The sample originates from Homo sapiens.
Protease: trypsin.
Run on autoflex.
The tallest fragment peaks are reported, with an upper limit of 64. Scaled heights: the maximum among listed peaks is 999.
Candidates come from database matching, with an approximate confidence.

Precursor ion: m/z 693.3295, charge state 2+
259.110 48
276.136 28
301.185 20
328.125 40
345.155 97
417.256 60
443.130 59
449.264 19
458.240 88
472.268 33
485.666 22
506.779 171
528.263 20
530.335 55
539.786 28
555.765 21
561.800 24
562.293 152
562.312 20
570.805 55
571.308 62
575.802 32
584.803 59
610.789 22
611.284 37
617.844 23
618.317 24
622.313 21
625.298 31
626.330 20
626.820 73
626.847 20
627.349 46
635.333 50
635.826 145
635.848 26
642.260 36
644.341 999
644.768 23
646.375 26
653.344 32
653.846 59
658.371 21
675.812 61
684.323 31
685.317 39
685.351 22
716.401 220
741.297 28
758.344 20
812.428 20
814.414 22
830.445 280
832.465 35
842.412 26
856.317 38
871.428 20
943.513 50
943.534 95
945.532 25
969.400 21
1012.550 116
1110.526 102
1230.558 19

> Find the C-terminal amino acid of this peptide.
Arginine, i.e. R.

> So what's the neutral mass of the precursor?
Subtract 1.00728 from the m/z and multiply the result by 2: 1384.644 Da.

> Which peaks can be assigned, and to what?
ion	m/z
y3 +NKR	417.256
y4 +I	530.335
y6 +AD	716.401
y7 +N	830.445
y8 +L	943.534
y8++	472.268
y9 +S[+79.9663]	1110.526
y9++	555.765
b2 +FQ	276.136
b3 +S[+79.9663]	443.130
b6 +LNA	741.297
b7 +D	856.317
b8 +I	969.400
y5-H2O	627.349
y7-H2O	812.428
y9-H3PO4	1012.550
y9-H3PO4++	506.779
y10-H3PO4++	570.805
y10-H2O++	610.789
y10-NH3++	611.284
b2-NH3	259.110
b3-H3PO4	345.155
b4-H3PO4	458.240
b7-H3PO4	758.344
b8-H3PO4	871.428
precursor-H3PO4++	644.341
precursor-H2O++	684.323
y10-H3PO4++ 13C	571.308

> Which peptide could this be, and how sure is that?
FQS[+79.9663]LNADINKR
ID confidence: high
Competing matches: none in contention